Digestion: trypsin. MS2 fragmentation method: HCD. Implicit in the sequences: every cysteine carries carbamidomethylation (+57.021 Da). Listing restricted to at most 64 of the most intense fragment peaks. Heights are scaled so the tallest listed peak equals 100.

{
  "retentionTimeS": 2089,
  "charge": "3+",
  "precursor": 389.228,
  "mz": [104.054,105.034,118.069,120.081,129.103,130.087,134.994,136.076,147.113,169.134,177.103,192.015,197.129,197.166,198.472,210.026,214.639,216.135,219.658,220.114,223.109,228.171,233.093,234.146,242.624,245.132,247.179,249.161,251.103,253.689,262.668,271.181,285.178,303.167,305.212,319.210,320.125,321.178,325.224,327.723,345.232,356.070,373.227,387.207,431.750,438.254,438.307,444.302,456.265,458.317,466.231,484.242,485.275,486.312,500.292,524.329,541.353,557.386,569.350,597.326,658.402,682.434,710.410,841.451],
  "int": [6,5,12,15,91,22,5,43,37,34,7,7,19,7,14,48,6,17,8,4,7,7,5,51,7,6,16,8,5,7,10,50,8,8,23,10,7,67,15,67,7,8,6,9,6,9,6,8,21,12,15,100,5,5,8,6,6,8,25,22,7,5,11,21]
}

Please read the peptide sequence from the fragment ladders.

The neutral mass calculated from the precursor m/z 389.228 and charge 3+ is 1164.662 Da.

y ions: C-terminus first, starting mass water plus a proton (19.018):
y1 147.113: +128.095 = K
y2 234.146: +87.033 = S
y3 321.178: +87.032 = S
y4 484.242: +163.064 = Y
y5 597.326: +113.084 = L/I
y6 710.410: +113.084 = L/I
y7 841.451: +131.041 = M
Remainder from the last y ion to MH+: 324.22 = a stretch that the mass alone does not identify

b series, read from the N-terminus, starting from a proton (1.007):
b2 197.129: +196.122 = a gap that may be P + V (this step gives no order)
b3 325.224: +128.095 = K
b4 456.265: +131.041 = M
b5 569.350: +113.085 = L/I
b6 682.434: +113.084 = L/I

Reading, N- to C-terminus: [196.122]KMLLYSSK (unresolved stretches are given as masses). Each L may be isoleucine.

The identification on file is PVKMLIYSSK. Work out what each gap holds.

PV accounts for the 196.122 gap (calc. 196.121).
Total: 1164.658 Da calculated, 1164.662 Da from the precursor.

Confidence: confident
Interpreted peaks:
104.054: imm M
129.103: y1-H2O
130.087: y1-NH3
136.076: imm Y
147.113: y1
169.134: a2
197.129: b2
216.135: y2-H2O
223.109: int YS-CO
228.171: int VK
233.093: int YS-H2O
234.146: y2
242.624: y4++
245.132: int ML
251.103: int YS
285.178: b5++
303.167: y3-H2O
321.178: y3
325.224: b3
373.227: int KML
438.254: b4-H2O
456.265: b4
466.231: y4-H2O
484.242: y4
485.275: y8++
486.312: int KMLI
541.353: a5
569.350: b5
597.326: y5
682.434: b6
710.410: y6
841.451: y7